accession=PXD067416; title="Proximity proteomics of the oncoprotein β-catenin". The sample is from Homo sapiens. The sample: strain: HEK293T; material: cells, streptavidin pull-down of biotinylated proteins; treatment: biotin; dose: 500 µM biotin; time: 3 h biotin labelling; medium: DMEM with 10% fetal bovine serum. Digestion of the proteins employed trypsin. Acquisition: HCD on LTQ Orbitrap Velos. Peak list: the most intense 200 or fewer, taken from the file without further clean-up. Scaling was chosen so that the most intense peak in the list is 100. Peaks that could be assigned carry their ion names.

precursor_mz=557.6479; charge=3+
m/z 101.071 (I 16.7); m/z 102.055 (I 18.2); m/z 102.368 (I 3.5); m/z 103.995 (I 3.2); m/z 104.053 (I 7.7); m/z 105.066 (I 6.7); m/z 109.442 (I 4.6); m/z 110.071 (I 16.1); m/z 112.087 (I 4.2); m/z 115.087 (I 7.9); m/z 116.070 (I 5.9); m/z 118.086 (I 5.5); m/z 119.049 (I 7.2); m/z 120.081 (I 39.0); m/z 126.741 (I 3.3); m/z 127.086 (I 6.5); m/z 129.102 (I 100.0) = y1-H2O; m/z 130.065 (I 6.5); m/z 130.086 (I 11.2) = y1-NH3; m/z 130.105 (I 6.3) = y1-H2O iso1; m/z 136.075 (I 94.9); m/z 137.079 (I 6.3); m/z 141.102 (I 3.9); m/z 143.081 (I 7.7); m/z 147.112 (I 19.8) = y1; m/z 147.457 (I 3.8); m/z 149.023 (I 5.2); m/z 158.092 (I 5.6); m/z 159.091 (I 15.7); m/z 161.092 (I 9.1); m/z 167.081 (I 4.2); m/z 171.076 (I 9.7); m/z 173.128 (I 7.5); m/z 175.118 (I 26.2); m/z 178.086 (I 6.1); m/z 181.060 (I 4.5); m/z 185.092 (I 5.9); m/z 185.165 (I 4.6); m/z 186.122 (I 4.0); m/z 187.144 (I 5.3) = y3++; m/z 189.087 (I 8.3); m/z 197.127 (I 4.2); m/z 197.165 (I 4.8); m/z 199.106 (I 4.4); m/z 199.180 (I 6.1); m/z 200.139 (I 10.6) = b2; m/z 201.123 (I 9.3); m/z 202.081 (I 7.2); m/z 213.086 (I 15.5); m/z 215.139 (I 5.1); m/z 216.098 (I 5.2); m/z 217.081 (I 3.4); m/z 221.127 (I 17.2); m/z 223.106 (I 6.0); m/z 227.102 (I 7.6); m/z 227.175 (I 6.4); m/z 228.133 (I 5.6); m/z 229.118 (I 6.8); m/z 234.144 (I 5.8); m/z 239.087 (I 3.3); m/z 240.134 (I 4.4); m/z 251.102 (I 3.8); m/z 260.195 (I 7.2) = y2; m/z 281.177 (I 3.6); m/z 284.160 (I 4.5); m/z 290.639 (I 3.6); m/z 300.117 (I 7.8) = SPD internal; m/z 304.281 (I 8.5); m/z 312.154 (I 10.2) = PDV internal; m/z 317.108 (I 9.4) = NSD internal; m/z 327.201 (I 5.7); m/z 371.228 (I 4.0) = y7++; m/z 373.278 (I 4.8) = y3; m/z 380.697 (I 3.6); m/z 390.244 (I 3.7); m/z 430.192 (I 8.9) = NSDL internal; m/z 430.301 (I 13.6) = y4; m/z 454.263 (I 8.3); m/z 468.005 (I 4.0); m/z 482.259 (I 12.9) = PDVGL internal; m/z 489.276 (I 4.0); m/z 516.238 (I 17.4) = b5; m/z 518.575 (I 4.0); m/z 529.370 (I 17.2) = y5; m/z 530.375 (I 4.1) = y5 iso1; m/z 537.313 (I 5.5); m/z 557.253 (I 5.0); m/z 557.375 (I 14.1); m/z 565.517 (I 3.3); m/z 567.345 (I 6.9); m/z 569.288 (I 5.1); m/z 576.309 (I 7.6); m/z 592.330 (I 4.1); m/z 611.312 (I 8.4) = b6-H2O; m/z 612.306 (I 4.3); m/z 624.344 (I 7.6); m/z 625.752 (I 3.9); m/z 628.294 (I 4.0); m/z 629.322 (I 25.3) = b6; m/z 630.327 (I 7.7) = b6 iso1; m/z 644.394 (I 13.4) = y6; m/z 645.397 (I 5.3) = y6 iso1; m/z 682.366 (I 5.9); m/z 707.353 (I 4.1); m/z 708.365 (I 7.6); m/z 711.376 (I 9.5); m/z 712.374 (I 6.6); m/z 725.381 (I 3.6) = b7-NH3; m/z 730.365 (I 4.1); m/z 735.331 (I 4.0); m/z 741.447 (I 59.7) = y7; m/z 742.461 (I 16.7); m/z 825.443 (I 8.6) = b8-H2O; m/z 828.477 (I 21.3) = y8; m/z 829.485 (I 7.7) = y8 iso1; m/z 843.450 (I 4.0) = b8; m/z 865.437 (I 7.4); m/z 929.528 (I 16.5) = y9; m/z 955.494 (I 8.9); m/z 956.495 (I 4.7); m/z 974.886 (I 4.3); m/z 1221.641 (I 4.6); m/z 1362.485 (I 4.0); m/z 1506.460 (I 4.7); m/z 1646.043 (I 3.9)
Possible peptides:
  AKNSDLLTSPDVGLLK - firm
Modified residues: none; Molecular formula: C73H127N19O25; Share of listed intensity explained: 37%; Bonds covered: 12 of 15; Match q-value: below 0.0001; Measured neutral mass: 1669.922 Da; Stretches of unproven order: A1-K2, N3-D5